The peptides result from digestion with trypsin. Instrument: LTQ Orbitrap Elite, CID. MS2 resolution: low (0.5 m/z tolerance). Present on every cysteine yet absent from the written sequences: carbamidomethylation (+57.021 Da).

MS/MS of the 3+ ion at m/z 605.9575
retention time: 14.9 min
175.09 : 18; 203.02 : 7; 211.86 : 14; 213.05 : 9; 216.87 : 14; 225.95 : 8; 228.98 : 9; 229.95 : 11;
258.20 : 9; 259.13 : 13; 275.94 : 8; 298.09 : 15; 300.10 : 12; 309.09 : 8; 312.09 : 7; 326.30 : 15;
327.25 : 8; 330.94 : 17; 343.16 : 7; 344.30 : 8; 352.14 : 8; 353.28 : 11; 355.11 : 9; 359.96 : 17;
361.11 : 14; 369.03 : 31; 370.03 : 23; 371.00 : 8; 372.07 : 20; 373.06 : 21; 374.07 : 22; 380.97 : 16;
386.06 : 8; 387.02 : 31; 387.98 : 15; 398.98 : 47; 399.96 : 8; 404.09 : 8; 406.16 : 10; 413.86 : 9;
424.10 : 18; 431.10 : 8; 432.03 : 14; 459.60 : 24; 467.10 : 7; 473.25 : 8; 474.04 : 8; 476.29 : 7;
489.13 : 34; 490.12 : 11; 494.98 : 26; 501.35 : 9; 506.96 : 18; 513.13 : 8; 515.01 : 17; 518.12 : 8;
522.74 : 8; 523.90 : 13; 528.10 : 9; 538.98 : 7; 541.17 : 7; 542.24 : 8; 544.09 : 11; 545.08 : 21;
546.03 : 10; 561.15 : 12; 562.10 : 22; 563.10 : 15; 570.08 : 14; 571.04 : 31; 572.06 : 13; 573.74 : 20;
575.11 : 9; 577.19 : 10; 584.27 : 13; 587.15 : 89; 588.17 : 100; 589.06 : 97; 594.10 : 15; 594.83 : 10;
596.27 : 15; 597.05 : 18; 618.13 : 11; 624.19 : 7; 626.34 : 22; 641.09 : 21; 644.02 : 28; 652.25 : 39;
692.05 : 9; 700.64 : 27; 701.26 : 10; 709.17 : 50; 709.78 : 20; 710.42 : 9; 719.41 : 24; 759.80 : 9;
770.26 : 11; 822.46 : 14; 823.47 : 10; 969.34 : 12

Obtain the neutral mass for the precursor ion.
1814.851 Da, found by subtracting 1.00728 from the m/z and multiplying the difference by 3.

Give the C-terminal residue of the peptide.
Arginine, R.

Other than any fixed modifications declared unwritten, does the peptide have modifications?
Yes, record cyclisation to pyroglutamate on the N-terminus.

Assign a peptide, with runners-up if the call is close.
- [Gln->pyro-Glu]-QADTNQEQAKTEDAKR | almost certain

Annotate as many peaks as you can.
175.09	y1
374.07	y3
380.97	b4-H2O
398.98	b4
399.96	b4 13C
459.60	y8++
476.29	b9-H2O++
489.13	y4
490.12	y4 13C
513.13	b5
523.90	y9++
588.17	y10++
618.13	y5
641.09	b6
652.25	y11++
701.26	y6-H2O
709.17	y12++
759.80	y13++
969.34	b9

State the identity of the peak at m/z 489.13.
m/z 489.13 is labelled y4, which refers to the last 4 residues (DAKR), charge 1+.